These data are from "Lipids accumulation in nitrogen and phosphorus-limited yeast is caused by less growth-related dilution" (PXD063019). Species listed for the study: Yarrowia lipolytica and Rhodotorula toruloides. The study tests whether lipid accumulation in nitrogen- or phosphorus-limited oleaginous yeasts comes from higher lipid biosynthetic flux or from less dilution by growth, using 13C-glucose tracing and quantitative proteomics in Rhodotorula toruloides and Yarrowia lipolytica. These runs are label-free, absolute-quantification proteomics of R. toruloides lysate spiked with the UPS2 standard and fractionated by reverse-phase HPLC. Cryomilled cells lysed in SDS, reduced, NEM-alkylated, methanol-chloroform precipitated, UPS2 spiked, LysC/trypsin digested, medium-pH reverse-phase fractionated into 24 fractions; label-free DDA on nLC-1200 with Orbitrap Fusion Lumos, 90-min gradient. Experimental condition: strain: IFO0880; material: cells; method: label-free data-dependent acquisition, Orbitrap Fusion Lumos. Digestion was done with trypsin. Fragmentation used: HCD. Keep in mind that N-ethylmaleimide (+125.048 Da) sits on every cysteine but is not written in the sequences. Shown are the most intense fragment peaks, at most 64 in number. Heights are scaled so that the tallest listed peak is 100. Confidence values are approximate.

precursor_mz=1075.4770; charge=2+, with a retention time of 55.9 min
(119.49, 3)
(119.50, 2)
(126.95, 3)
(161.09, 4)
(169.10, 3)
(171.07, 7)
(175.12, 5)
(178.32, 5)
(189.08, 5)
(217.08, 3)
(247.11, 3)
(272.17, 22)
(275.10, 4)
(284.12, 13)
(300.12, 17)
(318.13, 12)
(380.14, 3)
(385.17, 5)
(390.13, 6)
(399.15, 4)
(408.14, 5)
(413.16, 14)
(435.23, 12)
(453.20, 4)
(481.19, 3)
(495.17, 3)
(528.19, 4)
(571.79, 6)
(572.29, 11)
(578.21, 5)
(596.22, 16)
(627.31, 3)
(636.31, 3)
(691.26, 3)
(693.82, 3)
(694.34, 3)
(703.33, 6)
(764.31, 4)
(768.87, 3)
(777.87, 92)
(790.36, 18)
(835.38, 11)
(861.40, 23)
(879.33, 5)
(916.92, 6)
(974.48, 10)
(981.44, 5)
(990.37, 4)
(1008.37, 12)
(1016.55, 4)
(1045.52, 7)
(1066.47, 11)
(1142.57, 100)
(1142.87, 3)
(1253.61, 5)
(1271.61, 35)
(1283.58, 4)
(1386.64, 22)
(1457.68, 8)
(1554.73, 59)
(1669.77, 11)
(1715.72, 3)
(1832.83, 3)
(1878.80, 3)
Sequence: TSEYDPADEPALASMHYPR, probability 99%
Calculated mass: 2148.9422 Da
Precursor error: -1.3 ppm
Protein match: BY PROTMAP: gi|472588555|gb|EMS26027.1| NADH dehydrogenase (Ubiquinone) 1 beta subcomplex 8 [Rhodosporidium toruloides NP11] gi|647396344|emb|CDR38440.1| RHTO0S03e09538g1_1 [Rhodosporidium toruloides] (FGENESH: predicted gene_1.478, A0A0K3C7I1)
Observed mass: 2148.939 Da
Annotated peaks: 175.12 = y1, 272.17 = y2, 435.23 = y3, 572.29 = y4, 703.33 = y5, 790.36 = y6, 861.40 = y7, 974.48 = y8, 1045.52 = y9, 1142.57 = y10, 571.79 = y10 2+, 1271.61 = y11, 636.31 = y11 2+, 1386.64 = y12, 693.82 = y12 2+, 1457.68 = y13, 1554.73 = y14, 777.87 = y14 2+, 1669.77 = y15, 835.38 = y15 2+, 1832.83 = y16, 916.92 = y16 2+, 981.44 = y17 2+, 189.08 = b2, 318.13 = b3, 481.19 = b4, 596.22 = b5, 764.31 = b7, 879.33 = b8, 1008.37 = b9, 1715.72 = b16, 1253.61 = y11-H2O, 627.31 = y11-H2O 2+, 768.87 = y14-H2O 2+, 171.07 = b2-H2O, 300.12 = b3-H2O, 578.21 = b5-H2O, 990.37 = b9-H2O, 161.09 = a2, 453.20 = a4, 1066.47 = prec-H2O 2+, 169.10 = int(PA), 217.08 = int(SE), 284.12 = int(DPA), 380.14 = int(SEY), 390.13 = int(EYD-H2O), 399.15 = int(DPAD), 408.14 = int(EYD), 413.16 = int(PADE), 495.17 = int(SEYD)